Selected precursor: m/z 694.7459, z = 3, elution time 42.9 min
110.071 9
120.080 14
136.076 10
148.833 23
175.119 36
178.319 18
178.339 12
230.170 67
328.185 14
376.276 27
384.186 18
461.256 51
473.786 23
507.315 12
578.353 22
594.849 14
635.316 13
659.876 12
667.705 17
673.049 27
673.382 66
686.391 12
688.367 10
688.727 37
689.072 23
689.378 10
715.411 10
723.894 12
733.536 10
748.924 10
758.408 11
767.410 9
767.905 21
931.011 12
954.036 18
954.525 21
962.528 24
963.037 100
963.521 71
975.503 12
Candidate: EVK(tmt)EMEQFVK(tmt)K(tmt) (confidence 0.75)
Observed mass: 2081.216 Da
Ion assignments: {"whole tag": 230.170, "y1": 376.276, "precursor-NH3 3+": 689.072, "immonium F": 120.080, "b6": 975.503, "b4": 715.411, "y2": 733.536, "y8 2+": 748.924}

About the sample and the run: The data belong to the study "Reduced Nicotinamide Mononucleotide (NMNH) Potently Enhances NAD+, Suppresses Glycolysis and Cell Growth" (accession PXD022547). The origin of the sample is Homo sapiens. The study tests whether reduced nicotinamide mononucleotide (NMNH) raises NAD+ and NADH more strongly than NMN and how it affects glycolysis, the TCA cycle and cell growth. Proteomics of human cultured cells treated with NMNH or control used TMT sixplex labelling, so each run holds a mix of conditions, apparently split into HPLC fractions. The sample: material: cultured cells. The protein sample was treated with trypsin for digestion. The spectra come from Orbitrap Fusion Lumos, and fragmentation was by HCD.